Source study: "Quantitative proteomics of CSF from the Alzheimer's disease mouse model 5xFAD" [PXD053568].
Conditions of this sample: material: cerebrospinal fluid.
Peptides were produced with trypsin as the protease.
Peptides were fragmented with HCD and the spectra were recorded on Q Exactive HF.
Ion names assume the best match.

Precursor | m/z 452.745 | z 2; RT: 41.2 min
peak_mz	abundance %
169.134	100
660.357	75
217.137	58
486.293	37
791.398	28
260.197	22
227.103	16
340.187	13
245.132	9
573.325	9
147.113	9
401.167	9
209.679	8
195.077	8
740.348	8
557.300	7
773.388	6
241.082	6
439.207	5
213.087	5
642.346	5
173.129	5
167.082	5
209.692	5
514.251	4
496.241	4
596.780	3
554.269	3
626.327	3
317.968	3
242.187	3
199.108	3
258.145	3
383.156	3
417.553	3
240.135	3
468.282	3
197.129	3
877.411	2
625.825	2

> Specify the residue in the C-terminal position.
Lysine (K).

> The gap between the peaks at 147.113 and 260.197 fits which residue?
The step is 113.084; leucine or isoleucine (L/I) has residue mass 113.084 and matches it.

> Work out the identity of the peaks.
m/z 660.36: y6
m/z 217.14: a2
m/z 486.29: y4
m/z 791.40: y7
m/z 260.20: y2
m/z 227.10: int PE
m/z 340.19: int PEL
m/z 245.13: b2
m/z 573.33: y5
m/z 147.11: y1
m/z 401.17: int SSPE
m/z 773.39: y7-H2O
m/z 642.35: y6-H2O
m/z 242.19: y2-H2O
m/z 199.11: int PE-CO
m/z 468.28: y4-H2O

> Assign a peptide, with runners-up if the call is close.
1. LMSSPELK - 0.99